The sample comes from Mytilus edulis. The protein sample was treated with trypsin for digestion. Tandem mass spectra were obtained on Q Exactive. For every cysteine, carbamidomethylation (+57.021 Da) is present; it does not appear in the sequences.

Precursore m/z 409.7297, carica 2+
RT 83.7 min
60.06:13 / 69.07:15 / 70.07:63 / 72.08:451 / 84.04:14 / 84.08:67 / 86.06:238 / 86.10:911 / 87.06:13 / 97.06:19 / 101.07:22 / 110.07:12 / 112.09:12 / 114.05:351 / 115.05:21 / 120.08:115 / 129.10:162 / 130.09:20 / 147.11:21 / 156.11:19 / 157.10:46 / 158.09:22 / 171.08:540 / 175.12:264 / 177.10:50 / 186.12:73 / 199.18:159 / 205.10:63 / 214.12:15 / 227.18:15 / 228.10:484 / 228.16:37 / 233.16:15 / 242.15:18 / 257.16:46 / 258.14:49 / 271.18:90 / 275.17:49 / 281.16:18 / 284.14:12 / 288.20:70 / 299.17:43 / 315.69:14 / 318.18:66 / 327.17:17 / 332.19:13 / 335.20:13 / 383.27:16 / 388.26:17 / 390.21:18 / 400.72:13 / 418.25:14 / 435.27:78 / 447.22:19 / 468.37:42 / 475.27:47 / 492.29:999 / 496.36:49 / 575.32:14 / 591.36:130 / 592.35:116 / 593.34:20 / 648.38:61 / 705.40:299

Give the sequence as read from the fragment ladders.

The precursor has m/z 409.7297 and charge 2+, which gives a neutral mass of 817.445 Da.

y ladder, read from the C-terminal end, beginning with water plus a proton (19.018):
y1 175.12: +156.10 = R
y2 288.20: +113.08 = L/I
y3 435.27: +147.07 = F
y4 492.29: +57.02 = G
y5 591.36: +99.07 = V
y6 648.38: +57.02 = G
y7 705.40: +57.02 = G
MH+ - last y ion: 113.05 = A with the terminal +42.01

b series from the N-terminal end, starting value H+ (1.007):
b1 114.05: +113.04 = A with the terminal +42.01
b2 171.08: +57.03 = G
b3 228.10: +57.02 = G
b4 327.17: +99.07 = V

Matched to [Acetyl]-AGGVGFIR, 817.445 Da calc. Caveat: nothing in these steps tells L from I.

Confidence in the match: very strong
Fragment ions:
72.08 imm. V
86.06 a1
86.10 imm. L/I
87.06 int(GG-CO)
112.09 imm. R-NH3
114.05 b1
115.05 int(GG)
120.08 imm. F
129.10 int(GV-CO)
157.10 int(GV)
158.09 y1-NH3
171.08 b2
175.12 y1
177.10 int(GF-CO)
205.10 int(GF)
214.12 int(GGV)
228.10 b3
271.18 y2-NH3
288.20 y2
299.17 a4
318.18 int(GFI)
327.17 b4
400.72 parent-H2O 2+
435.27 y3
475.27 y4-NH3
492.29 y4
591.36 y5
648.38 y6
705.40 y7